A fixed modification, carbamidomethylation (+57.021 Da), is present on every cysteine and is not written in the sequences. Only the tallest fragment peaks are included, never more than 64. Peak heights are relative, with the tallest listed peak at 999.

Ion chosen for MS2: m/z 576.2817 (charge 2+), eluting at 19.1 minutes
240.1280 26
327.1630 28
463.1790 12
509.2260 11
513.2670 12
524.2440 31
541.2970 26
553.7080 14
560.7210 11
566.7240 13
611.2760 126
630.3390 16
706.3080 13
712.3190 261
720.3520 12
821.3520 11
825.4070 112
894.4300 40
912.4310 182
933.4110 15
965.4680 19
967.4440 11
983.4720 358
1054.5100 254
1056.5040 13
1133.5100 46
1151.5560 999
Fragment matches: 524.2440 is y4 | 611.2760 is y5 | 712.3190 is y6 | 825.4070 is y7 | 912.4310 is y8 | 983.4720 is y9 | 1054.5100 is y10 | 327.1630 is b4 | 541.2970 is b6 | 894.4300 is y8-H2O | 965.4680 is y9-H2O | 1151.5560 is precursor
Peptide matches:
1. PAASLTSSFDR (0.99)
Mods: none
Elemental formula: C49H78N14O18
Precursor error: -11.3 ppm
Organism: Periconia digitata

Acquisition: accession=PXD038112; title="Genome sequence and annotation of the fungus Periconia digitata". The sample was obtained from Periconia digitata. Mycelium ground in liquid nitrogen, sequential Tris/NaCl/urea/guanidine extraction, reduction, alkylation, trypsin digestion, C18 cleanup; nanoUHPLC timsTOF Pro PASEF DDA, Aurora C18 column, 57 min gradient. Protease for the digest: trypsin. Acquisition instrument: timsTOF Pro.